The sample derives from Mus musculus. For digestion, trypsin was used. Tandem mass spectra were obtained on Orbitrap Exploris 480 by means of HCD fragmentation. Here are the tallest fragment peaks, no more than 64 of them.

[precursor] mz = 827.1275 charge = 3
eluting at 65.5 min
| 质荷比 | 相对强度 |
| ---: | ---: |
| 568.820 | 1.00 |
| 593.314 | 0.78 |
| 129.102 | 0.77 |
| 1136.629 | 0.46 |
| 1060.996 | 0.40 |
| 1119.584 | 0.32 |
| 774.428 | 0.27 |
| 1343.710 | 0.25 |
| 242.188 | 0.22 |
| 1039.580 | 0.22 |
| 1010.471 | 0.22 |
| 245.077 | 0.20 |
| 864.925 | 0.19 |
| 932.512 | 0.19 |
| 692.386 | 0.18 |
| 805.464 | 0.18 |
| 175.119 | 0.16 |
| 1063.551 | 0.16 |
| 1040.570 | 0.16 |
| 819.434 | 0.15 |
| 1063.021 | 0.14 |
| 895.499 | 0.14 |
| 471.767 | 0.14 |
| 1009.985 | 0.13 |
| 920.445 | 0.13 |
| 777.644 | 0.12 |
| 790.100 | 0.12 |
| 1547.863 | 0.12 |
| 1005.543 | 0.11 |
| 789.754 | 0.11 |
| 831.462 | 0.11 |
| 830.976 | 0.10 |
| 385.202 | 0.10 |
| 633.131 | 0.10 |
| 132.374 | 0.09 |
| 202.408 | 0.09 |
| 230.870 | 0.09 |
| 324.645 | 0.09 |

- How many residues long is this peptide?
  Its length is 22 residues.

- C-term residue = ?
  It is arginine (R).

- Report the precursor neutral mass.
  The neutral mass is 2478.361 Da, from (m/z − 1.00728) × 3.

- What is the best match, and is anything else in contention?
  1. IKLDGYELPNSLPPHLVPPSHR - 0.90

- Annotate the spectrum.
  y1 (175.119) | b2 (242.188) | y8++ (471.767) | y10++ (568.820) | y5 (593.314) | y6 (692.386) | y14++ (774.428) | y7 (805.464) | b7 (819.434) | y15++ (830.976) | y16++ (895.499) | b8 (932.512) | y18++ (1005.543) | y9 (1039.580) | y20++ (1119.584) | y10 (1136.629) | b12 (1343.710) | y14 (1547.863)

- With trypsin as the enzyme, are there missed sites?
  1 in total, after K2.

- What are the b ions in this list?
  b2, b7, b8 and b12.

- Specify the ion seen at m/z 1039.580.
  m/z 1039.580 corresponds to y9, i.e. the last 9 residues (PHLVPPSHR), charge 1+.